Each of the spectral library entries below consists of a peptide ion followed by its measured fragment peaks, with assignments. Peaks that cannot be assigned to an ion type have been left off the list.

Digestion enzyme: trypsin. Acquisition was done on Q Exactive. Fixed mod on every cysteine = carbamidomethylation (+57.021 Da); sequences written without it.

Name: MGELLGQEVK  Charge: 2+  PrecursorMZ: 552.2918
* 972.540, 20 "y9"
* 786.473, 14 "y7"
* 673.387, 36 "y6"
* 560.302, 48 "y5"
* 544.280, 3 "b5"
* 431.194, 6 "b4"
* 318.111, 45 "b3"
* 315.129, 4 "int. GQE"
* 300.155, 17 "int. GEL"
* 246.181, 6 "y2"
* 189.068, 35 "b2"
* 187.070, 5 "int. GE"
* 161.074, 5 "a2"
* 147.112, 19 "y1"
* 130.085, 4 "y1-NH3"
* 129.102, 12 "y1-H2O"
* 104.053, 74 "Imm-M"
* 102.055, 12 "Imm-E"
* 86.097, 100 "Imm-L/I"
Probability: 99%